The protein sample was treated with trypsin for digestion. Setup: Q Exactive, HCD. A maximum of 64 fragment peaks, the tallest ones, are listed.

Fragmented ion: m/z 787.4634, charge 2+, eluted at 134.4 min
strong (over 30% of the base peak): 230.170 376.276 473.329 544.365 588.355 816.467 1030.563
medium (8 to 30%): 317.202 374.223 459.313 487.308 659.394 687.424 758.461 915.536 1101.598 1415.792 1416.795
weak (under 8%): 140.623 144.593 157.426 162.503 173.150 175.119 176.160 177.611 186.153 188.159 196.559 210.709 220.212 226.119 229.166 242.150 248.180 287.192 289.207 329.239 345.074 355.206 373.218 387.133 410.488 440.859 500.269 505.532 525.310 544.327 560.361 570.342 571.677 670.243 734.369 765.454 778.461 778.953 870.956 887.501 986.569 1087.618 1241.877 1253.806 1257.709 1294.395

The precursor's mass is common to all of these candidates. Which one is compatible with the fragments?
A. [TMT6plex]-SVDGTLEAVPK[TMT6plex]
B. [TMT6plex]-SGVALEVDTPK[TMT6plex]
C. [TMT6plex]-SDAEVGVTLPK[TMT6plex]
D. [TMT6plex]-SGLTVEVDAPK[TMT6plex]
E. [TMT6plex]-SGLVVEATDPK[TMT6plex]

D ([TMT6plex]-SGLTVEVDAPK[TMT6plex]). b and y ions matched in the spectrum: 5 for A, 7 for B, 5 for C, 17 for D and 10 for E.

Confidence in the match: very high
Annotated peaks: tag ion at 230.17, a1 at 289.21, b1 at 317.20, b2 at 374.22, y1 at 376.28, a3 at 459.31, y2 at 473.33, b3 at 487.31, y3 at 544.37, a4 at 560.36, b4-18 at 570.34, b4 at 588.36, y4 at 659.39, b5 at 687.42, y5 at 758.46, p-18^2+ at 778.46, p-17^2+ at 778.95, b6 at 816.47, y6 at 887.50, b7 at 915.54, y7 at 986.57, b8 at 1030.56, y8 at 1087.62, b9 at 1101.60